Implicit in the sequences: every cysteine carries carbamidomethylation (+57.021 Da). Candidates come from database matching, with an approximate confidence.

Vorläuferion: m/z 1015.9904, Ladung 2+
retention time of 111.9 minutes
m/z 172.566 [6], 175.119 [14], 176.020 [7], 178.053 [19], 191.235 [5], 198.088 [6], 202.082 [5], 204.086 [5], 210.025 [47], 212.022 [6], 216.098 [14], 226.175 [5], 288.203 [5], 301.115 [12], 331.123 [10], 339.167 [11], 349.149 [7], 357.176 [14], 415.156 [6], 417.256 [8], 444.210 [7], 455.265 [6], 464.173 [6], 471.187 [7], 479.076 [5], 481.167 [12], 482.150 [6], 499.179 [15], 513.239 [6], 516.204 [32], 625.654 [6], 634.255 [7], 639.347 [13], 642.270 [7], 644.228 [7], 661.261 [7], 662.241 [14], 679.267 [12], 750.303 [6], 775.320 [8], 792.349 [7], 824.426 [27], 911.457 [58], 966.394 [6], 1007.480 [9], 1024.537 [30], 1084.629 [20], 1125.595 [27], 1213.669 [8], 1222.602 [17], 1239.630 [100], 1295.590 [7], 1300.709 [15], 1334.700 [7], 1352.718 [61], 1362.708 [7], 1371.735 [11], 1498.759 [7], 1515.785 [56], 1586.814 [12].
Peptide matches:
- TNDNAYINTLSGQTSYLR, probability 99%
PTMs: none; Molecular formula: C86H135N25O32; Mass error: -2.1 ppm; Share of listed intensity explained: 66%; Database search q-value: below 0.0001; Observed mass: 2029.966 Da; Stretches of unproven order: T1-N2, G12-Q13, T14-Y16
Matched peaks:
- y1, 175.119
- b2-H2O, 198.088
- b2, 216.098
- y2, 288.203
- int(DNA), 301.115
- b3, 331.123
- int(NAY), 349.149
- int(NDNA), 415.156
- b5-NH3, 499.179
- b5, 516.204
- y5, 639.347
- b6-H2O, 661.261
- b6-NH3, 662.241
- b6, 679.267
- b7-NH3, 775.320
- b7, 792.349
- y7, 824.426
- y8, 911.457
- prec-NH3(2+), 1007.480
- y9, 1024.537
- y10, 1125.595
- y11-NH3, 1222.602
- y11, 1239.630
- y12-H2O, 1334.700
- y12, 1352.718
- y13-NH3, 1498.759
- y13, 1515.785
- y14, 1586.814

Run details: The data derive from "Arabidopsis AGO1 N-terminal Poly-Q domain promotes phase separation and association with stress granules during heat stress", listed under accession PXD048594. Organism(s): Arabidopsis thaliana. Conditions of this sample: material: seedlings, GFP immunoprecipitate. Proteolysis: trypsin. The mass spectrometer was Q Exactive Plus.